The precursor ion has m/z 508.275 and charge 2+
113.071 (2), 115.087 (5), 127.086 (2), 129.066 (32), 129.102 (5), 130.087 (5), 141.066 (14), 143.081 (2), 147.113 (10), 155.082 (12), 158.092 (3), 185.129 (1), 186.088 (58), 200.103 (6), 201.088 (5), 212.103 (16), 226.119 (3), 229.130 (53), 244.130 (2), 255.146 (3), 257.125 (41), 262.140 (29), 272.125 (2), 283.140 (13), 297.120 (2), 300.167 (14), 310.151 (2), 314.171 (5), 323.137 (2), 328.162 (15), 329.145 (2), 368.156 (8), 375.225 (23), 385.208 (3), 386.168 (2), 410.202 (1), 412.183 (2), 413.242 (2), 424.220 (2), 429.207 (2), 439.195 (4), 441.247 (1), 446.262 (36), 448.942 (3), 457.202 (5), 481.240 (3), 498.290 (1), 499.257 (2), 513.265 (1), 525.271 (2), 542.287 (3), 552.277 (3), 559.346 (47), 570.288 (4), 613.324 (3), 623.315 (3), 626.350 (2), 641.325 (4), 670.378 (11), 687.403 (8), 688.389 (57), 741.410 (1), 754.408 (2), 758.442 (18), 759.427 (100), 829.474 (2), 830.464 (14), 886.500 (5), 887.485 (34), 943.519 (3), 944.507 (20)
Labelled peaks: y1+ 147.11, y2+ 262.14, y3+ 375.23, y4+ 446.26, y5+ 559.35, y6+ 688.39, y7+ 759.43, y8+ 830.46, y9+ 887.49, y10+ 944.51, b2+ 129.07, b3+ 186.09, b4+ 257.13, b5+ 328.16, b6+ 457.20, b7+ 570.29, b8+ 641.33, b9+ 754.41, y1-H2O+ 129.10, y1-NH3+ 130.09, y2-H2O+ 244.13, y6-H2O+ 670.38, y7-H2O+ 741.41, b5-H2O+ 310.15, b6-H2O+ 439.20, b7-H2O+ 552.28, b8-H2O+ 623.32, a3+ 158.09, a4+ 229.13, a5+ 300.17, a6+ 429.21, internal AA-CO 115.09, internal AA 143.08, internal LA 185.13, internal GAA 200.10, internal AQ(+0.98) 201.09, internal AAQ(+0.98) 272.13, internal AQ(+0.98)L 314.17, internal GAAQ(+0.98) 329.15, internal AAQ(+0.98)L 385.21, internal LALD 413.24
Top candidate: AGGAAQ(+0.98)LALDK (0.99)
Chemical formula: C43H74N12O16 | Calculated mass: 1014.5346 Da | Explained intensity: 83% | From protein: Very long-chain specific acyl-CoA dehydrogenase, mitochondrial (ACADVL, P49748) | Protein positions: 41-51 | Protein's organism: Homo sapiens

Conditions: Sample from Homo sapiens. Fragmented using HCD.